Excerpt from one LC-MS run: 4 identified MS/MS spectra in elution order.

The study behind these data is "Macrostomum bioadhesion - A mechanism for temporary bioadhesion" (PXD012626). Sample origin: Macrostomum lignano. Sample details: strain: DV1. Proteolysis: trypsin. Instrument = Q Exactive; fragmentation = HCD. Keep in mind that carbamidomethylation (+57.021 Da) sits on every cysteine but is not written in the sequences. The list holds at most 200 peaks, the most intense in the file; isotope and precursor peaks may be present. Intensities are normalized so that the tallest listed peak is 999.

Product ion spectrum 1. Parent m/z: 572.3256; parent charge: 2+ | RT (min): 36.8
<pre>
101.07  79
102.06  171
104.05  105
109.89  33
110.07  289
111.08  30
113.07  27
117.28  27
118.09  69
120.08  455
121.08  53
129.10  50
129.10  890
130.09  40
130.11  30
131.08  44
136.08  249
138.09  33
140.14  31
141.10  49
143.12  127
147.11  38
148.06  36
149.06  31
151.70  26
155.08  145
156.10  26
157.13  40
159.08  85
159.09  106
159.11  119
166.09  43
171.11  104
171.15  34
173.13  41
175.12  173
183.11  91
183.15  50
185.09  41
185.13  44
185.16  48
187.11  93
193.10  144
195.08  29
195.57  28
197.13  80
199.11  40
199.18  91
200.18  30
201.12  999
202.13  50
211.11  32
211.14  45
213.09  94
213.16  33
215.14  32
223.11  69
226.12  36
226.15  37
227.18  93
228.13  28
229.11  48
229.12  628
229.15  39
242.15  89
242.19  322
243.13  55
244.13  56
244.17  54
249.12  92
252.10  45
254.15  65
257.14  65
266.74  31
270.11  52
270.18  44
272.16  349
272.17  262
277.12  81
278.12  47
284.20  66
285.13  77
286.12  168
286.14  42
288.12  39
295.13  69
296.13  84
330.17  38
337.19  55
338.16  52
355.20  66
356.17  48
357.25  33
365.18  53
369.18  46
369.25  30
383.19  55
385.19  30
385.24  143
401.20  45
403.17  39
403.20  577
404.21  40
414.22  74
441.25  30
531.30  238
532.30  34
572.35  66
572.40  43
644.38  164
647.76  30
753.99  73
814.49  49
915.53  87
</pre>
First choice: VETGILKPGMV, 0.99
Mods: none
Calculated mass: 1142.6369 Da
Precursor mass error: -0.2 ppm
Termini: one end was not made by the enzyme
Stretches of unproven order: V1-E2, G4-I5, P8-G9
Interpreted peaks:
* 201.12 = a2
* 229.12 = b2
* 403.20 = y4
* 531.30 = y5
* 102.06 = imm(E)
* 286.12 = internal PGM
* 644.38 = y6
* 385.24 = internal TGIL
* 104.05 = imm(M)
* 249.12 = y2
* 915.53 = y9
* 414.22 = internal KPGM
* 118.09 = y1
* 284.20 = internal GIL
* 270.11 = internal ETG-H2O
* 202.13 = a2 M+1
* 814.49 = y8
* 369.18 = b4-H2O
* 401.20 = internal ETGI
* 404.21 = y4 M+1
* 288.12 = internal ETG
* 330.17 = b3
* 532.30 = y5 M+1
* 211.11 = b2-H2O
* 385.19 = y4-H2O

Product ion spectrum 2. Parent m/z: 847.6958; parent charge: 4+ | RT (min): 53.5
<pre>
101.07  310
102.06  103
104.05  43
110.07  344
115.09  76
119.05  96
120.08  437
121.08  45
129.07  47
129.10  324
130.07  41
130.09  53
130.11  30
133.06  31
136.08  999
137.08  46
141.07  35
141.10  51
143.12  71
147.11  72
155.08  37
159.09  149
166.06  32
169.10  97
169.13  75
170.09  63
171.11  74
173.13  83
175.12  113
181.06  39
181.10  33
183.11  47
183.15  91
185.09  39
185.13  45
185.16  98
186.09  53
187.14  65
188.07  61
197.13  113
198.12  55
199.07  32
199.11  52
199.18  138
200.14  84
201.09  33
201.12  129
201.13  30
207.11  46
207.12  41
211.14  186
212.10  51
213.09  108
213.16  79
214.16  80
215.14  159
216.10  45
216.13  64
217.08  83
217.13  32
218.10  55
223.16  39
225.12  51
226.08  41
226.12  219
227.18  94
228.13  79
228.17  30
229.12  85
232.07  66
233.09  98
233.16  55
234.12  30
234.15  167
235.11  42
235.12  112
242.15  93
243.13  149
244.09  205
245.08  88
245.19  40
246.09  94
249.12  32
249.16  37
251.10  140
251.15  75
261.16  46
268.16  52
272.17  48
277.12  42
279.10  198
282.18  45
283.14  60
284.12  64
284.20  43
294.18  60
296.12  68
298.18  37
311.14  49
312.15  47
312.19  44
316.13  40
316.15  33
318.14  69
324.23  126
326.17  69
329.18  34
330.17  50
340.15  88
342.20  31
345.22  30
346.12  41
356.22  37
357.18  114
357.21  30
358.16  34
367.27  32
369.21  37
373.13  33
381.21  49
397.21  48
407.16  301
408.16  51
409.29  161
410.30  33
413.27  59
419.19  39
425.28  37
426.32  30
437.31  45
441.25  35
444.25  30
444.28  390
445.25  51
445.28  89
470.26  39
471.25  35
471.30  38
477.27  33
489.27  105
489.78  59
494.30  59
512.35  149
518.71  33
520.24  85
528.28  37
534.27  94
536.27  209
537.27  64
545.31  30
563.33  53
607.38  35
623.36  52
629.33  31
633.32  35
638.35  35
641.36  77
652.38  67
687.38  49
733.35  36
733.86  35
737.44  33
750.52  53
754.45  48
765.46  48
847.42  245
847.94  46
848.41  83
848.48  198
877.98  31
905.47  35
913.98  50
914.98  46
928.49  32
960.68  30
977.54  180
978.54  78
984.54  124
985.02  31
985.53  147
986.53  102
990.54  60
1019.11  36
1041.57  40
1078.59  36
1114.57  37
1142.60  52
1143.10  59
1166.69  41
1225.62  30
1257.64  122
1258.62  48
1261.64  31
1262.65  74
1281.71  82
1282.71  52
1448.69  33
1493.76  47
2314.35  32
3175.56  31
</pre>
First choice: YDQLIEIDLSKLEPHVNGPFTPDLAHPISK isolated at M+1, 0.90
Mods: none
Calculated mass: 3385.7558 Da
Stretches of unproven order: Y1-D2, E6-L9, S10-E13, P14-V16, N17-F20, P22-D23, A25-H26, P27-I28
Interpreted peaks:
* 136.08 = imm(Y)
* 120.08 = imm(F)
* 444.28 = y4
* 110.07 = imm(H)
* 129.10 = y1-H2O
* 101.07 = imm(Q)
* 407.16 = b3
* 279.10 = b2
* 977.54 = y9
* 234.15 = y2
* 251.10 = a2
* 357.18 = internal DQL
* 489.27 = y9 2+
* 102.06 = imm(E)
* 534.27 = internal PDLAH
* 445.28 = y4 M+1
* 340.15 = internal EID-H2O
* 520.24 = b4
* 978.54 = y9 M+1
* 147.11 = y1
* 326.17 = internal PDL
* 652.38 = y6
* 216.13 = y2-H2O
* 1143.10 = y21 2+ M+1
* 489.78 = y9 2+ M+1
* 563.33 = y5-H2O
* 130.09 = y1-NH3
* 1142.60 = y21 2+
* 408.16 = b3 M+1
* 913.98 = y17 2+
* 765.46 = y7
* 397.21 = internal PDLA
* 1493.76 = y14
* 137.08 = imm(Y) M+1
* 121.08 = imm(F) M+1
* 470.26 = internal DQLI
* 298.18 = internal PIS
* 356.22 = internal LIE
* 1078.59 = y10
* 471.25 = internal IEID
* 633.32 = b5
* 905.47 = y17-NH3 2+
* 358.16 = internal EID
* 316.15 = internal DLS
* 342.20 = internal IDL
* 130.11 = y1-H2O M+1

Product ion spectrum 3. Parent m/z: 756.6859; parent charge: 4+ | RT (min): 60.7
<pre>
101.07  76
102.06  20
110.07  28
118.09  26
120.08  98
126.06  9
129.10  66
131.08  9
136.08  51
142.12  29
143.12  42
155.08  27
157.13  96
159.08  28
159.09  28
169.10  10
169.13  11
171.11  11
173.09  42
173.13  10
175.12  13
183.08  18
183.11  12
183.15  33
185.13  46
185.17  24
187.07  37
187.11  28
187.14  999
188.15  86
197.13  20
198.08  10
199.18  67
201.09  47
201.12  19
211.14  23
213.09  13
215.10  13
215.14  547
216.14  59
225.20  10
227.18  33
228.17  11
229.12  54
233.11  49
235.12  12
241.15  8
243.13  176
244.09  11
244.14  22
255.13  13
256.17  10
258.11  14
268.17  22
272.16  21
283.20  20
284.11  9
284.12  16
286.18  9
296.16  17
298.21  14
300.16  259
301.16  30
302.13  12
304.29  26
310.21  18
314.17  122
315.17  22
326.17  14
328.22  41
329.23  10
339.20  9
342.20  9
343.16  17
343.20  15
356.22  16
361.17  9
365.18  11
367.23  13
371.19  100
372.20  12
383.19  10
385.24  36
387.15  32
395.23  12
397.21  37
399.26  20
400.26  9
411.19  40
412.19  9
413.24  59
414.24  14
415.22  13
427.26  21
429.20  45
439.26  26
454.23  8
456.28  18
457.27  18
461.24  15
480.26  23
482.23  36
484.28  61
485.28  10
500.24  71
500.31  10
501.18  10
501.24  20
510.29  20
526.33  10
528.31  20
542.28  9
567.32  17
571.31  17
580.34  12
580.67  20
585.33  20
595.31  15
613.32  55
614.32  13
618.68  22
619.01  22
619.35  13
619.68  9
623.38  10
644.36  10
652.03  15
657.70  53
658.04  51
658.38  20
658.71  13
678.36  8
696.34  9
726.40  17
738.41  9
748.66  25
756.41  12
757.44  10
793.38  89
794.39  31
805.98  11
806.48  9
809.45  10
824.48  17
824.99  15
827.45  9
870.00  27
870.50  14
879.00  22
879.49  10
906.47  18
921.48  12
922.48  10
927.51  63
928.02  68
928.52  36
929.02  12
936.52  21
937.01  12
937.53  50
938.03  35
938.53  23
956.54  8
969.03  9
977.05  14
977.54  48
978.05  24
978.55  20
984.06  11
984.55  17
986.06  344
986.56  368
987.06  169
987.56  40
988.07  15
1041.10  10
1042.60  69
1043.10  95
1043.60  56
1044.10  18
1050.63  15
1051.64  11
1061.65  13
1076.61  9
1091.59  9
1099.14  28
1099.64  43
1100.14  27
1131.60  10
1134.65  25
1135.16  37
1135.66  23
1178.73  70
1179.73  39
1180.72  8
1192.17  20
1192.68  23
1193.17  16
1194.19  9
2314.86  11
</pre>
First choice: TLIEALDAIIPPERPTDKPLRLPLQDV, 0.99
Mods: none
Calculated mass: 3022.7067 Da
Precursor mass error: +2.6 ppm
Termini: one end was not made by the enzyme
Stretches of unproven order: T1-L2, P12-E13, R14-D17, P19-L22, P23-L24
Interpreted peaks:
* 187.14 = a2
* 215.14 = b2
* 986.56 = y17 2+ M+1
* 986.06 = y17 2+
* 300.16 = internal ALD
* 243.13 = internal IE
* 987.06 = y17 2+ M+2
* 314.17 = internal IEA
* 371.19 = internal ALDA
* 157.13 = internal AL-CO
* 1043.10 = y18 2+ M+1
* 188.15 = a2 M+1
* 101.07 = imm(Q)
* 1178.73 = y10
* 1042.60 = y18 2+
* 199.18 = internal LI-CO
* 216.14 = b2 M+1
* 413.24 = internal LDAI
* 1043.60 = y18 2+ M+2
* 229.12 = internal LD
* 657.70 = y17 3+
* 658.04 = y17 3+ M+1
* 937.53 = y16 2+
* 233.11 = y2
* 977.54 = y17-NH3 2+
* 201.09 = internal EA
* 185.13 = internal AL
* 429.20 = internal EALD
* 1099.64 = y19 2+ M+1
* 173.09 = internal EA-CO
* 328.22 = b3
* 987.56 = y17 2+ M+3
* 1179.73 = y10 M+1
* 187.07 = internal DA
* 1135.16 = y20 2+ M+1
* 938.03 = y16 2+ M+1
* 227.18 = internal LI
* 183.15 = internal IP-CO
* 301.16 = internal ALD M+1
* 159.08 = internal DA-CO
* 1099.14 = y19 2+
* 1100.14 = y19 2+ M+2
* 118.09 = y1
* 439.26 = b4-H2O
* 1134.65 = y20 2+
* 978.05 = y17-NH3 2+ M+1
* 211.14 = internal IP
* 938.53 = y16 2+ M+2
* 1135.66 = y20 2+ M+2
* 1192.68 = y21 2+ M+1
* 480.26 = internal PPER
* 315.17 = internal IEA M+1
* 244.14 = internal IE M+1
* 427.26 = internal LIEA
* 510.29 = b5-H2O
* 1192.17 = y21 2+
* 658.38 = y17 3+ M+2
* 978.55 = y17-NH3 2+ M+2
* 197.13 = b2-H2O
* 102.06 = imm(E)
* 528.31 = b5
* 201.12 = internal LD-CO
* 183.08 = internal EA-H2O
* 1044.10 = y18 2+ M+3
* 310.21 = b3-H2O
* 457.27 = b4
* 571.31 = y5
* 824.48 = y14 2+
* 343.16 = y3-H2O
* 296.16 = internal IEA-H2O
* 1193.17 = y21 2+ M+2
* 356.22 = internal LIE
* 1050.63 = y9
* 824.99 = y14 2+ M+1
* 298.21 = internal AII
* 414.24 = internal LDAI M+1
* 977.05 = y17-H2O 2+
* 658.71 = y17 3+ M+3
* 215.10 = y2-H2O
* 372.20 = internal ALDA M+1
* 1051.64 = y9 M+1
* 244.09 = internal QD
* 809.45 = b8-H2O
* 329.23 = b3 M+1
* 500.31 = a5
* 623.38 = b6-H2O
* 827.45 = b8
* 738.41 = b7-H2O
* 361.17 = y3
* 339.20 = internal PLQ
* 678.36 = internal PPERPT
* 454.23 = internal PLQD

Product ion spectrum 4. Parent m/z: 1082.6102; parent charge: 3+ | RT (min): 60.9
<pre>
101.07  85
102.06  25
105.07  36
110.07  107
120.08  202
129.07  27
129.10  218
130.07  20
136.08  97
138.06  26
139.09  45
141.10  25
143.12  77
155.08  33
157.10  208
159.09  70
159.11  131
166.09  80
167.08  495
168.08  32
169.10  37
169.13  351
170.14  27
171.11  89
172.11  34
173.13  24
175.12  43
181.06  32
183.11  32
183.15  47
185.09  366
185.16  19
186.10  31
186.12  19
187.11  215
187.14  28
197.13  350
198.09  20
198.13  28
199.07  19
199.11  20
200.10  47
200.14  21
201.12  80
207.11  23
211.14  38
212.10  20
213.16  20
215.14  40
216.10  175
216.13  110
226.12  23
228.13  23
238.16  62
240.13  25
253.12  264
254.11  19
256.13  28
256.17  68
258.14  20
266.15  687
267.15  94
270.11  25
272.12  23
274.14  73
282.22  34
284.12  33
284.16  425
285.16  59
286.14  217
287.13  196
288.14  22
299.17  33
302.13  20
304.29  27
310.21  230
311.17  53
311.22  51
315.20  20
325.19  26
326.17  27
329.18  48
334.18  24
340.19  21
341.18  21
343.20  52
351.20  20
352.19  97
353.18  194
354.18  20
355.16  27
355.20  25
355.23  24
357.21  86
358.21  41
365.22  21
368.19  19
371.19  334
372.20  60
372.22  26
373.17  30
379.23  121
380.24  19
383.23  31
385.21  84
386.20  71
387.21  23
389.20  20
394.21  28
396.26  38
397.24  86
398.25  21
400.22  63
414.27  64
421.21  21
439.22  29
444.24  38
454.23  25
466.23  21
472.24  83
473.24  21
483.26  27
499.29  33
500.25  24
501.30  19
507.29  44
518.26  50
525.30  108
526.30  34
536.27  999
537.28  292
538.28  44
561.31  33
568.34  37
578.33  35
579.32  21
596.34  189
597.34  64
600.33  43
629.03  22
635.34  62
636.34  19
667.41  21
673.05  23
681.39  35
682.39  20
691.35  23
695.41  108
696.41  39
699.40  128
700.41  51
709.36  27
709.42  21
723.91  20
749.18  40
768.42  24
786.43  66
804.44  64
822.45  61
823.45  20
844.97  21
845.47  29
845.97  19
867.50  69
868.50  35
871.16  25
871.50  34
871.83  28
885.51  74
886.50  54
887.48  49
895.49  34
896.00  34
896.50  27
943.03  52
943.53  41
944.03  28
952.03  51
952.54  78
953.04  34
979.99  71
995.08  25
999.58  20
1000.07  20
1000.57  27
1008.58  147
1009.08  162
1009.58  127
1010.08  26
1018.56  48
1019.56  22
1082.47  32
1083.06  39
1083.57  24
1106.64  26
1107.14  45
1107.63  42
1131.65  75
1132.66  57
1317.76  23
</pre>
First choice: GLDVSKVSVPVIGGHSGVTIIPVISQAVPSVSF, 0.99
Mods: none
Calculated mass: 3244.8071 Da
Precursor mass error: +0.5 ppm
Termini: one end was not made by the enzyme
Stretches of unproven order: G1-L2, P10-V18, P22-V23, I24-A27
Interpreted peaks:
* 536.27 = y5
* 266.15 = internal SVP-H2O
* 284.16 = internal SVP
* 371.19 = internal PSVS
* 537.28 = y5 M+1
* 253.12 = y2
* 310.21 = internal PVI
* 286.14 = b3
* 120.08 = imm(F)
* 287.13 = internal SQA
* 596.34 = internal PVISQA
* 1009.08 = b21 2+ M+1
* 1008.58 = b21 2+
* 699.40 = b7
* 1009.58 = b21 2+ M+2
* 525.30 = internal PVISQ
* 110.07 = imm(H)
* 352.19 = y3
* 267.15 = internal SVP-H2O M+1
* 171.11 = b2
* 357.21 = a4
* 397.24 = internal PVIS
* 101.07 = imm(Q)
* 385.21 = b4
* 472.24 = b5
* 166.09 = y1
* 952.54 = b20 2+ M+1
* 143.12 = a2
* 885.51 = b9
* 274.14 = internal SVS
* 386.20 = internal SQAV
* 867.50 = b9-H2O
* 786.43 = b8
* 597.34 = internal PVISQA M+1
* 414.27 = internal VSKV
* 400.22 = internal ISQA
* 635.34 = y6
* 372.20 = internal PSVS M+1
* 285.16 = internal SVP M+1
* 311.17 = internal ISQ-H2O
* 943.03 = b20-H2O 2+
* 952.03 = b20 2+
* 700.41 = b7 M+1
* 311.22 = internal PVI M+1
* 518.26 = y5-H2O
* 329.18 = internal ISQ
* 1107.14 = b23 2+ M+1
* 538.28 = y5 M+2
* 600.33 = b6
* 1107.63 = b23 2+ M+2
* 943.53 = b20-H2O 2+ M+1
* 444.24 = a5
* 868.50 = b9-H2O M+1
* 681.39 = b7-H2O
* 953.04 = b20 2+ M+2
* 896.00 = b19 2+ M+1
* 895.49 = b19 2+
* 526.30 = internal PVISQ M+1
* 299.17 = internal QAV
* 284.12 = internal DVS-H2O
* 561.31 = internal PVIGGH
* 383.23 = internal VSVP
* 439.22 = y4
* 845.47 = b18 2+ M+1
* 944.03 = b20-H2O 2+ M+2
* 256.13 = internal SVS-H2O
* 896.50 = b19 2+ M+2
* 1000.57 = b21-H2O 2+ M+2
* 1010.08 = b21 2+ M+3
* 1106.64 = b23 2+
* 454.23 = b5-H2O
* 355.20 = internal AVPS
* 768.42 = b8-H2O
* 334.18 = y3-H2O
* 228.13 = internal IGG
* 387.21 = internal SQAV M+1
* 288.14 = internal SQA M+1
* 844.97 = b18 2+
* 398.25 = internal PVIS M+1
* 421.21 = y4-H2O
* 473.24 = b5 M+1
* 1000.07 = b21-H2O 2+ M+1
* 302.13 = internal DVS
* 258.14 = a3
* 999.58 = b21-H2O 2+
* 682.39 = b7-H2O M+1
* 315.20 = internal VSK
* 845.97 = b18 2+ M+2
* 636.34 = y6 M+1